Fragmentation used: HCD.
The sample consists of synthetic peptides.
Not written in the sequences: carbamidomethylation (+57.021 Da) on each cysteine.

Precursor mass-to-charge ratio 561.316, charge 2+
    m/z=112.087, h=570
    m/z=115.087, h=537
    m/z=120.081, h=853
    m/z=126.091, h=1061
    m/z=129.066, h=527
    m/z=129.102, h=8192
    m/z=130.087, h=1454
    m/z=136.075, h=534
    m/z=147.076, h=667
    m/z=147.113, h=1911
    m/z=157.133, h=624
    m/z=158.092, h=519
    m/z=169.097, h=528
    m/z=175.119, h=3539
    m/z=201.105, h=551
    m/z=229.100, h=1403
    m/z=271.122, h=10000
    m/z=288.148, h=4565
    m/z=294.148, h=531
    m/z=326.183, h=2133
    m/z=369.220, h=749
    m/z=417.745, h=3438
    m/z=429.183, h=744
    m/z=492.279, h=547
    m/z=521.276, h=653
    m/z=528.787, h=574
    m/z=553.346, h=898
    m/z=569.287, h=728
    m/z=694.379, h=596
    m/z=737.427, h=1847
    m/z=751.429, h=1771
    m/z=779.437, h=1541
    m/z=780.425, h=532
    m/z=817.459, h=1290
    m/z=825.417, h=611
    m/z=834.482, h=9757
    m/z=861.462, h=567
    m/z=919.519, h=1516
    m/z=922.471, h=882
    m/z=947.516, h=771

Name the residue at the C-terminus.
R = arginine.

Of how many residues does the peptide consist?
Length: 10 residues.

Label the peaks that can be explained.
{"112.087": "imm. R-17", "158.092": "y1-17", "169.097": "internal-PA", "175.119": "y1", "271.122": "b2-17", "288.148": "b2", "326.183": "y3-17", "369.220": "y7(2+)", "417.745": "y8(2+)", "492.279": "internal-PPSPL", "553.346": "y5", "569.287": "b5", "737.427": "y7", "817.459": "y8-17", "834.482": "y8", "919.519": "a9", "947.516": "b9"}

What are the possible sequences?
{"MRPPSPLPAR": "99%"}